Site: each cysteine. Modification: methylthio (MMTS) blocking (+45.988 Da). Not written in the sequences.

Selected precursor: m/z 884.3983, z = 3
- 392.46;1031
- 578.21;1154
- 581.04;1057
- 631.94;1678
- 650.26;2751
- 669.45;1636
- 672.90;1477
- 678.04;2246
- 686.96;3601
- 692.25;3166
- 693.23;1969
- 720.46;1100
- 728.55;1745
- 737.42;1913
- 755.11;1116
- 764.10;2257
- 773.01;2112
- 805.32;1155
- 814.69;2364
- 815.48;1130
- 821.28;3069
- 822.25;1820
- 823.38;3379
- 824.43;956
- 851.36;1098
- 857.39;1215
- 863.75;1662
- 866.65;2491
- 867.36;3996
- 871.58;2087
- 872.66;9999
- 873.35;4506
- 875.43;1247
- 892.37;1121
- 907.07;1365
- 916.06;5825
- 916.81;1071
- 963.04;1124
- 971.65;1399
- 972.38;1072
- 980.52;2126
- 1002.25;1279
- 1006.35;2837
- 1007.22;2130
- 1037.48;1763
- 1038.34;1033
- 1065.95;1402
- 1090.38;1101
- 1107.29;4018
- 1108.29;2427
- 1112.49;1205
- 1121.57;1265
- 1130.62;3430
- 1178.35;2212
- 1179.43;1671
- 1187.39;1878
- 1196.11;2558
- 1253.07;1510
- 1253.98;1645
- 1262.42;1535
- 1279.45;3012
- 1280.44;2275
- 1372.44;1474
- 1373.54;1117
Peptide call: GHLDNISNNM[+15.9949]FLTATNAENGEMNK
Conf.: almost certain, 99%
Modified residues: oxidation on M10
Precursor error: -0.8 ppm
Matched intensity: 52%
Cleavages seen: 15 of 23
Residues the ladder does not order: G1-I6, S7-N8, N9-M10, F11-L12
Assignments:
- 392.46;1031 = n/a
- 578.21;1154 = y5
- 581.04;1057 = n/a
- 631.94;1678 = n/a
- 650.26;2751 = b6
- 669.45;1636 = n/a
- 672.90;1477 = n/a
- 678.04;2246 = n/a
- 686.96;3601 = b12(2+)
- 692.25;3166 = y6
- 693.23;1969 = n/a
- 720.46;1100 = n/a
- 728.55;1745 = n/a
- 737.42;1913 = b13(2+) or b7
- 755.11;1116 = n/a
- 764.10;2257 = n/a
- 773.01;2112 = b14(2+)
- 805.32;1155 = n/a
- 814.69;2364 = n/a
- 815.48;1130 = n/a
- 821.28;3069 = y7
- 822.25;1820 = y7 13C
- 823.38;3379 = b15(2+)
- 824.43;956 = n/a
- 851.36;1098 = b8
- 857.39;1215 = n/a
- 863.75;1662 = n/a
- 866.65;2491 = n/a
- 867.36;3996 = n/a
- 871.58;2087 = n/a
- 872.66;9999 = n/a
- 873.35;4506 = n/a
- 875.43;1247 = n/a
- 892.37;1121 = y8
- 907.07;1365 = n/a
- 916.06;5825 = b17(2+)
- 916.81;1071 = n/a
- 963.04;1124 = n/a
- 971.65;1399 = n/a
- 972.38;1072 = n/a
- 980.52;2126 = b18(2+)
- 1002.25;1279 = n/a
- 1006.35;2837 = y9
- 1007.22;2130 = y9 13C
- 1037.48;1763 = b19(2+)
- 1038.34;1033 = n/a
- 1065.95;1402 = b20(2+)
- 1090.38;1101 = y10-17
- 1107.29;4018 = y10
- 1108.29;2427 = y10 13C
- 1112.49;1205 = b10
- 1121.57;1265 = b21-18(2+)
- 1130.62;3430 = b21(2+)
- 1178.35;2212 = y11
- 1179.43;1671 = y11 13C
- 1187.39;1878 = n/a
- 1196.11;2558 = b22(2+)
- 1253.07;1510 = b23(2+)
- 1253.98;1645 = n/a
- 1262.42;1535 = y12-17
- 1279.45;3012 = y12
- 1280.44;2275 = y12 13C
- 1372.44;1474 = n/a
- 1373.54;1117 = n/a

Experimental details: The material is from Bemisia tabaci. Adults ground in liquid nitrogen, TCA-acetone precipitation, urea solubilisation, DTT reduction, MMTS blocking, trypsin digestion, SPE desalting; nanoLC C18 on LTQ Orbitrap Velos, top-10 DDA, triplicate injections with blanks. Sample conditions: material: whole adult insects; medium: cotton seedlings. The peptides come from proteins digested with trypsin. The instrument used was LTQ Orbitrap Velos. Fragment m/z values are accurate only to about 0.5.